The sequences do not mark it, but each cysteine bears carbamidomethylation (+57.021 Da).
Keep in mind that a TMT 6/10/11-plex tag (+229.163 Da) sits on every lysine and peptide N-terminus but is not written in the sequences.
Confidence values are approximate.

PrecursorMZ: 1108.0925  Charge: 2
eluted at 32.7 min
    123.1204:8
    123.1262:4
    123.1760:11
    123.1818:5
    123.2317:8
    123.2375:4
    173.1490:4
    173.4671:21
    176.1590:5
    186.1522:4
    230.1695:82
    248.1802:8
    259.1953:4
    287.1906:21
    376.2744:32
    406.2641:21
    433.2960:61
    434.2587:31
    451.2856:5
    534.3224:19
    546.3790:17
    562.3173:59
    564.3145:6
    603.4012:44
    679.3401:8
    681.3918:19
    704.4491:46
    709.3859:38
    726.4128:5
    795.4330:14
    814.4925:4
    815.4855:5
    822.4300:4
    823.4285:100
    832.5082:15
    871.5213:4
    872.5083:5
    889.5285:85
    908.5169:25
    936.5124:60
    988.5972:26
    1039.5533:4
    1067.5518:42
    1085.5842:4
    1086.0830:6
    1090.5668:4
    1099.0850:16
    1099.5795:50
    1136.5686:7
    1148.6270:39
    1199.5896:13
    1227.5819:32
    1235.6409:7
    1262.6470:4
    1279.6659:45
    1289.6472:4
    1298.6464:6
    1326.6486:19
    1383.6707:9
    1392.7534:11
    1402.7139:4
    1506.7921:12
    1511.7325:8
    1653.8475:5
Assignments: 376.2744 (y1), 433.2960 (y2), 546.3790 (y3), 603.4012 (y4), 704.4491 (y5), 832.5082 (y6), 889.5285 (y7), 988.5972 (y8), 1148.6270 (y9), 1279.6659 (y10), 1392.7534 (y11), 1506.7921 (y12), 1653.8475 (y13), 287.1906 (b1), 434.2587 (b2), 562.3173 (b3), 709.3859 (b4), 823.4285 (b5), 936.5124 (b6), 1067.5518 (b7), 1227.5819 (b8), 1326.6486 (b9), 1383.6707 (b10), 1511.7325 (b11), 814.4925 (y6-H2O), 815.4855 (y6-NH3), 871.5213 (y7-H2O), 872.5083 (y7-NH3), 1262.6470 (y10-NH3), 259.1953 (a1), 406.2641 (a2), 534.3224 (a3), 681.3918 (a4), 795.4330 (a5), 908.5169 (a6), 1039.5533 (a7), 1199.5896 (a8), 1099.0850 (parent-H2O²⁺), 1099.5795 (parent-NH3²⁺), 230.1695 (cleaved tag)
Rank 1: GFQFNIMCVGQTGLGK [near certain, 99%]
Theoretical neutral mass: 2214.1695 Da; Bond coverage: 15 of 15; Source protein: Putative GTP binding protein (CTHT_0001700, G0RZ49); Neutral mass: 2214.170 Da

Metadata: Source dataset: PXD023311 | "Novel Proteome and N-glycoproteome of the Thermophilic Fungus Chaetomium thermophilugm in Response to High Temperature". Sample from Thermochaetoides thermophila. Sample details: strain: CGMCC 3.17990; material: mycelium; medium: CCM medium; time: 3 days growth; temperature: 30, 50 and 55 °C mixed in one TMT set; fraction: 16. Proteins were cut into peptides with trypsin. The peptide ions were fragmented by HCD; the mass spectrometer was Q Exactive Plus.